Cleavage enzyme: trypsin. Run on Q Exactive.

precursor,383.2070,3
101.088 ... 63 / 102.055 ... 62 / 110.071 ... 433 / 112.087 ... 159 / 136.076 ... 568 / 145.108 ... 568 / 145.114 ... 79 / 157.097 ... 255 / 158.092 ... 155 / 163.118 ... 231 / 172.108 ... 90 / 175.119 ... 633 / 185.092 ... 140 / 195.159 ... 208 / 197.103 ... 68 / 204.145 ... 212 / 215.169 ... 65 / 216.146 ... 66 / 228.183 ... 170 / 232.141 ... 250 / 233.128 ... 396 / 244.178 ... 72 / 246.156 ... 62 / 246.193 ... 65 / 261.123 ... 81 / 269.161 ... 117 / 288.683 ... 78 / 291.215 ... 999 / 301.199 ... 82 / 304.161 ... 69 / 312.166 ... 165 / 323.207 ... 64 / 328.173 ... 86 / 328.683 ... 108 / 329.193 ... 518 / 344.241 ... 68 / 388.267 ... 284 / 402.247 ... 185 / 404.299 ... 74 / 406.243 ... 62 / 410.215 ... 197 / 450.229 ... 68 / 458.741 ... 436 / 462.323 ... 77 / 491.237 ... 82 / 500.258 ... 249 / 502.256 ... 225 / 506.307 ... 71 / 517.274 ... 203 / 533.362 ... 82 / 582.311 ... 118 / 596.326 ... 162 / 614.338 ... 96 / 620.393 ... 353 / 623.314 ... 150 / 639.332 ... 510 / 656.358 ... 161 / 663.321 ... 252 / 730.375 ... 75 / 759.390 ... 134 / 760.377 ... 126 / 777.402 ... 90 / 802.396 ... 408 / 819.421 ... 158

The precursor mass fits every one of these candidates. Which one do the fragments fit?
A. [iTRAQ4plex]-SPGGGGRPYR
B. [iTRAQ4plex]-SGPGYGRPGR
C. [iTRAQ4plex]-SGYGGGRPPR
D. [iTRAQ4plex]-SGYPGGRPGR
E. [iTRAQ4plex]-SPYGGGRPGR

E. Matched b and y ions per candidate: 7 for A, 7 for B, 3 for C, 7 for D and 9 for E.

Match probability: 0.99
Matched peaks:
mz,ion
112.087,imm R-NH3
136.076,imm Y
145.108,cleaved tag
158.092,y(1)-NH3
175.119,y(1)
204.145,a(1)
232.141,b(1)
301.199,a(2)
312.166,y(3)-NH3
328.173,int GGGR
328.683,y(7) 2+
329.193,b(2)
410.215,b(7) 2+
450.229,b(8)-NH3 2+
458.741,b(8) 2+
582.311,y(6)-NH3
639.332,y(7)-NH3
656.358,y(7)
663.321,b(6)
802.396,b(7)-NH3
819.421,b(7)